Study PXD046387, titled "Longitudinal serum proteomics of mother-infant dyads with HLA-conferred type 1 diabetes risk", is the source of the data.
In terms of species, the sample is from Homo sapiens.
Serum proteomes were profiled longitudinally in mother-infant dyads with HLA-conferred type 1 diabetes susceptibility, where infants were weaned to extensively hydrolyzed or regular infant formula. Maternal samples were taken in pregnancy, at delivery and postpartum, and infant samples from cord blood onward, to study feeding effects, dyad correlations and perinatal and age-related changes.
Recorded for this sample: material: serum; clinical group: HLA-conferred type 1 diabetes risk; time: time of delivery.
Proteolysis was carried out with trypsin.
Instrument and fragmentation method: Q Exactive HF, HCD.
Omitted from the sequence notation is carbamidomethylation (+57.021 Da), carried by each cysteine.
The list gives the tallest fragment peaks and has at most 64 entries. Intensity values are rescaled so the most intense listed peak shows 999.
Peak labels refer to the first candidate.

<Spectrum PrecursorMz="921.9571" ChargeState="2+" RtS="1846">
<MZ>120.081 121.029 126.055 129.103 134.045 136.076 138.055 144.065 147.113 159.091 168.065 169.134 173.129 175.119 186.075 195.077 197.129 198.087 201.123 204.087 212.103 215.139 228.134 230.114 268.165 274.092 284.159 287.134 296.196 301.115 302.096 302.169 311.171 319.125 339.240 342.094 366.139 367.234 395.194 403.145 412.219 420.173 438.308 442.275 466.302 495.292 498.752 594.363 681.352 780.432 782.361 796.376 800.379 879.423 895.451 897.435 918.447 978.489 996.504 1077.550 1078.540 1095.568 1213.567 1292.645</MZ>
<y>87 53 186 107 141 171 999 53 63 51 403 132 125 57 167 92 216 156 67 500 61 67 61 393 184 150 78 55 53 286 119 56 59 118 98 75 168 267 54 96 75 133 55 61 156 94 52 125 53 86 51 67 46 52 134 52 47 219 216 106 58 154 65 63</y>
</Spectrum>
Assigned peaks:
134.045 y1
319.125 y3
420.173 y4
197.129 b2
296.196 b3
367.234 b4
466.302 b5
594.363 b6
780.432 b8
895.451 b9
996.504 b10
1095.568 b11
301.115 y3-H2O
302.096 y3-NH3
403.145 y4-NH3
978.489 b10-H2O
1077.550 b11-H2O
1078.540 b11-NH3
1292.645 b13-H2O
169.134 a2
339.240 a4
438.308 a5
268.165 internal PVA
284.159 internal SLT-H2O
287.134 internal TQG
302.169 internal SLT
495.292 internal PVAVQ
Best hit: VPVAVQGEDTVQSLTQGD (confident, 99%)
Formula: C77H127N21O31
Calculated monoisotopic mass: 1841.9007 Da
Explained intensity: 41%
Cleavage: one end was not made by the enzyme